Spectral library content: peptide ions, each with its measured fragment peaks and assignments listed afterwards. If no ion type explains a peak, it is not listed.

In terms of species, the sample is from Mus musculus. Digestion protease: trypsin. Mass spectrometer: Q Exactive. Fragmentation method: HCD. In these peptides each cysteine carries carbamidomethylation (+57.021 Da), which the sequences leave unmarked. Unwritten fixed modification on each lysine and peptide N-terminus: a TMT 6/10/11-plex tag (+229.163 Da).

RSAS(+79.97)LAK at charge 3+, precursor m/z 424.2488
193.6407; 20% "b(1)^2+"
228.1507; 5% "b(2)-18^2+"
230.1706; 81% "cleaved tag"
237.1556; 28% "b(2)^2+"
272.6743; 13% "b(3)^2+"
307.1851; 67% "b(4)-98^2+"
363.7268; 8% "b(5)-98^2+"
376.2764; 81% "y(1)"
391.5894; 46% "parent-98^3+"
447.3137; 100% "y(2)"
456.2777; 31% "b(2)-17"
516.3469; 5% "a(3)"
527.3145; 24% "b(3)-17"
544.3412; 8% "b(3)"
560.3981; 16% "y(3)"
613.3621; 8% "b(4)-98"
629.4205; 12% "y(4)-98"
726.4478; 6% "b(5)-98"
797.4869; 5% "b(6)-98"
Certainty: near certain

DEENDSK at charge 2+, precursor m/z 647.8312
230.1706; 100% "cleaved tag"
345.1979; 33% "b(1)"
376.2766; 16% "y(1)"
446.2444; 15% "a(2)"
463.3091; 42% "y(2)"
474.2406; 26% "b(2)"
575.2882; 13% "a(3)"
603.2842; 13% "b(3)"
717.3240; 9% "b(4)"
821.4204; 9% "y(5)"
832.3536; 31% "b(5)"
950.4600; 8% "y(6)"
Certainty: near certain

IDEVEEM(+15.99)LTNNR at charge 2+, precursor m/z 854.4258
158.0928; 9% "y(1)-17"
175.1193; 27% "y(1)"
229.1188; 3% "internal EV"
230.1707; 100% "cleaved tag"
245.0772; 5% "internal DE"
259.0930; 4% "internal EE"
272.1358; 14% "y(2)-17"
289.1624; 8% "y(2)"
315.2600; 28% "a(1)"
343.2550; 23% "b(1)"
386.1788; 9% "y(3)-17"
403.2055; 13% "y(3)"
458.2821; 59% "b(2)"
487.2276; 6% "y(4)-17"
504.2528; 9% "y(4)"
559.3298; 16% "a(3)"
587.3251; 42% "b(3)"
617.3379; 10% "y(5)"
658.3982; 10% "a(4)"
686.3935; 29% "b(4)"
700.3752; 18% "y(6)-64"
787.4450; 5% "a(5)"
815.4359; 36% "b(5)"
822.4268; 63% "parent-64^2+"
829.4177; 14% "y(7)-64"
916.4842; 10% "a(6)"
944.4789; 33% "b(6)"
958.4602; 9% "y(8)-64"
1027.5162; 22% "b(7)-64"
1057.5283; 13% "y(9)-64"
1140.5996; 5% "b(8)-64"
1186.5723; 22% "y(10)-64"
1301.5991; 18% "y(11)-64"
Certainty: near certain

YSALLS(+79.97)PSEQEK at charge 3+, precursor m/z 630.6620
136.0761; 3% "Y immonium"
157.0975; 4% "internal PS-28"
167.0818; 45% "internal PS-18"
185.0923; 3% "internal PS"
230.1706; 43% "cleaved tag"
308.1872; 7% "y(3)-18^2+"
365.2379; 5% "a(1)"
376.2764; 53% "y(1)"
393.2339; 13% "b(1)"
452.2717; 4% "a(2)"
462.2565; 3% "b(2)-18"
480.2664; 32% "b(2)"
487.3094; 8% "y(2)-18"
505.3199; 37% "y(2)"
523.3090; 20% "a(3)"
533.2930; 10% "b(3)-18"
551.3038; 100% "b(3)"
615.3682; 5% "y(3)-18"
616.3516; 19% "y(3)-17"
633.3781; 24% "y(3)"
636.3931; 17% "a(4)"
664.3879; 79% "b(4)"
744.4092; 7% "y(4)-18"
745.4005; 2% "y(4)-17"
762.4205; 14% "y(4)"
777.4711; 7% "b(5)"
831.4418; 3% "y(5)-18"
832.4283; 3% "y(5)-17"
846.4933; 13% "b(6)-98"
849.4527; 16% "y(5)"
Certainty: near certain